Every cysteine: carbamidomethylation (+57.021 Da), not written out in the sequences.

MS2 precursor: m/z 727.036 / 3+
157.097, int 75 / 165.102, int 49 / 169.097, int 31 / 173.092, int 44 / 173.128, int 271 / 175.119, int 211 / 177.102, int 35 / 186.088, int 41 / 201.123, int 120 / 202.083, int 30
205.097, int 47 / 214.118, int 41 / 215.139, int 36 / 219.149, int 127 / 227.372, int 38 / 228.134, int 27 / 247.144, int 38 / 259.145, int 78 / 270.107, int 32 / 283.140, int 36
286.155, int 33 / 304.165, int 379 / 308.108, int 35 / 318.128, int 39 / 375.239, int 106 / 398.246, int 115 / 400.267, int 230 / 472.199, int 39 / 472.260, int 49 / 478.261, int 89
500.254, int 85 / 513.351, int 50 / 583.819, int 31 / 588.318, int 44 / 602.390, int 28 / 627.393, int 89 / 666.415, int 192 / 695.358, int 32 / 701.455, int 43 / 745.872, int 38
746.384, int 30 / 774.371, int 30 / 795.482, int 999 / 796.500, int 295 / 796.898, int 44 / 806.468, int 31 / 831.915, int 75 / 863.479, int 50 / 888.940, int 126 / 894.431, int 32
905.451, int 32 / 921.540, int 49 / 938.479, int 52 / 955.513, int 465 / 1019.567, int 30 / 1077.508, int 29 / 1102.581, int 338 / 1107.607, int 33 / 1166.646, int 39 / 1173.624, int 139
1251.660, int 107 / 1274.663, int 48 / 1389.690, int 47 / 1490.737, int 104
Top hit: VGFVNATTDTAFCPANLPKR
Confidence: almost certain
Runners-up: none close
Mods: only the fixed ones; Formula: C96H151N27O29S; Bond coverage: 16 of 19
Fragment annotation:
157.097, int 75 (b2) / 165.102, int 49 (n/a) / 169.097, int 31 (internal PA) / 173.092, int 44 (internal AT) / 173.128, int 271 (n/a) / 175.119, int 211 (y1) / 177.102, int 35 (internal GF-CO) / 186.088, int 41 (internal NA) / 201.123, int 120 (n/a) / 202.083, int 30 (n/a)
205.097, int 47 (internal GF) / 214.118, int 41 (internal VN) / 215.139, int 36 (n/a) / 219.149, int 127 (internal FV-CO) / 227.372, int 38 (n/a) / 228.134, int 27 (internal NL) / 247.144, int 38 (internal FV) / 259.145, int 78 (n/a) / 270.107, int 32 (n/a) / 283.140, int 36 (internal PAN)
286.155, int 33 (b3-H2O) / 304.165, int 379 (b3) / 308.108, int 35 (internal FC) / 318.128, int 39 (internal TTD) / 375.239, int 106 (n/a) / 398.246, int 115 (y7²⁺) / 400.267, int 230 (y3) / 472.199, int 39 (n/a) / 472.260, int 49 (n/a) / 478.261, int 89 (y8²⁺)
500.254, int 85 (b5-NH3) / 513.351, int 50 (y4) / 583.819, int 31 (n/a) / 588.318, int 44 (b6) / 602.390, int 28 (n/a) / 627.393, int 89 (y5) / 666.415, int 192 (n/a) / 695.358, int 32 (y12²⁺) / 701.455, int 43 (n/a) / 745.872, int 38 (y13²⁺)
746.384, int 30 (n/a) / 774.371, int 30 (n/a) / 795.482, int 999 (y7) / 796.500, int 295 (n/a) / 796.898, int 44 (n/a) / 806.468, int 31 (n/a) / 831.915, int 75 (y15²⁺) / 863.479, int 50 (n/a) / 888.940, int 126 (y16²⁺) / 894.431, int 32 (n/a)
905.451, int 32 (n/a) / 921.540, int 49 (n/a) / 938.479, int 52 (y17²⁺) / 955.513, int 465 (y8) / 1019.567, int 30 (n/a) / 1077.508, int 29 (b11) / 1102.581, int 338 (y9) / 1107.607, int 33 (n/a) / 1166.646, int 39 (n/a) / 1173.624, int 139 (y10)
1251.660, int 107 (n/a) / 1274.663, int 48 (y11) / 1389.690, int 47 (y12) / 1490.737, int 104 (y13)

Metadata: Source organism: Myxococcus xanthus DK 1622. Sample details: strain: DK1622 derivative. The digest was prepared with trypsin. The mass spectrometer used for acquisition was Q Exactive.